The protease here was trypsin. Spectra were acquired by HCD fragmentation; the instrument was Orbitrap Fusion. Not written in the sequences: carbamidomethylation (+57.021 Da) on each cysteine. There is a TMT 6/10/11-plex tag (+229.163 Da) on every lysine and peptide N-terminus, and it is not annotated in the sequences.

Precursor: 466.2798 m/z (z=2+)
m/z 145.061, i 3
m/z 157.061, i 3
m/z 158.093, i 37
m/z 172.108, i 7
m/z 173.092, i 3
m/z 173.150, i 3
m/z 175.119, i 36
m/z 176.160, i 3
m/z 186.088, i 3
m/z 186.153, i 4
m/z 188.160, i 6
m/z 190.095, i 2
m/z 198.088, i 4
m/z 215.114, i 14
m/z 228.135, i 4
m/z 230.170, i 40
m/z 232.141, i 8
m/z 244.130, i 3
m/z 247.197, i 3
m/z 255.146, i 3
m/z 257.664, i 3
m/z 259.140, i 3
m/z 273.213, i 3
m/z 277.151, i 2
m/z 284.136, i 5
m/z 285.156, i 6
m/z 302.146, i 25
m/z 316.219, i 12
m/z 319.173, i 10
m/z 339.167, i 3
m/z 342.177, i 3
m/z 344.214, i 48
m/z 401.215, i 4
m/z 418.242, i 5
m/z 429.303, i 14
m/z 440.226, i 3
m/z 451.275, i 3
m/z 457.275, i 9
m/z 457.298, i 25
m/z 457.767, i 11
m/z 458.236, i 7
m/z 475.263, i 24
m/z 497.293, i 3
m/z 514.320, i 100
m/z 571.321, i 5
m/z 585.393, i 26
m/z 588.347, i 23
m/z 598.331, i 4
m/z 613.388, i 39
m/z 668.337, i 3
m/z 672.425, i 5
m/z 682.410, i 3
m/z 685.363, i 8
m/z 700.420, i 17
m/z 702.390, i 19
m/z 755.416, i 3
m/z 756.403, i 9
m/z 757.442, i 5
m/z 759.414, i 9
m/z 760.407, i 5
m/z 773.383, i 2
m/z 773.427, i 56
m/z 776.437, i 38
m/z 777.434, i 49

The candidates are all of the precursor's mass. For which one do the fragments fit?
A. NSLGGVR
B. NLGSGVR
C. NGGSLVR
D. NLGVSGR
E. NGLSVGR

Option D. b and y ions matched in the spectrum: 4 for A, 8 for B, 4 for C, 12 for D and 8 for E.

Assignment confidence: 99%
Matched peaks: y1 at 175.119, y2 at 232.141, y3 at 319.173, y4 at 418.242, y5 at 475.263, y6 at 588.347, b1 at 344.214, b2 at 457.298, b3 at 514.320, b4 at 613.388, b5 at 700.420, b6 at 757.442, y1-NH3 at 158.093, y2-NH3 at 215.114, y3-NH3 at 302.146, y4-NH3 at 401.215, y5-NH3 at 458.236, y6-NH3 at 571.321, b3-NH3 at 497.293, b5-H2O at 682.410, a1 at 316.219, a2 at 429.303, a4 at 585.393, a5 at 672.425, precursor-H2O(2+) at 457.275, precursor-NH3(2+) at 457.767, int SG at 145.061, int GVS at 244.130, intact tag at 230.170